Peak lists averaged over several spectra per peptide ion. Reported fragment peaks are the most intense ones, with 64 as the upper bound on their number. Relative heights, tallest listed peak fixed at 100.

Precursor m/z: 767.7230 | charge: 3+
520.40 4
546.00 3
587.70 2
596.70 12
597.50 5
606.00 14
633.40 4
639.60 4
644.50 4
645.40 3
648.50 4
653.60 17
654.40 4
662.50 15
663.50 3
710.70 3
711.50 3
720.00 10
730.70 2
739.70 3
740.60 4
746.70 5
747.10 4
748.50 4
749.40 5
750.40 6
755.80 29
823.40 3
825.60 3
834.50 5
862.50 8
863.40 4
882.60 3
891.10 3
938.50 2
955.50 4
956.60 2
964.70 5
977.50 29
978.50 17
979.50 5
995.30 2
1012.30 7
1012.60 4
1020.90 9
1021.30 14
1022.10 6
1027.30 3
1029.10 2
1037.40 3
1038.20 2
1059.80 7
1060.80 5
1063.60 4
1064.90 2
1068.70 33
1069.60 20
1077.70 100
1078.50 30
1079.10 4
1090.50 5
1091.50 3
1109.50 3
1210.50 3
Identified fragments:
* 520.40 = y4
* 633.40 = y5 +I
* 748.50 = y6 +D
* 862.50 = y7 +N
* 938.50 = b8
* 1021.30 = b18++
* 1077.70 = b19++ +L
* 863.40 = y7 iso1
Top hit: AKPHENFNSDSLVNDIM(+15.99)LLK
Match probability: 0.90
Alternatives: n/a
Mods: oxidation on M17 | Matched intensity: 26% | Bonds covered: 7 of 19 | Order not fixed by the main ion series: A1-N8, S9-V13, M17-L18

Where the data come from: Origin (species): Rattus norvegicus. The fragments were produced by CID. Low-resolution MS/MS; allow 0.5 m/z on fragment masses.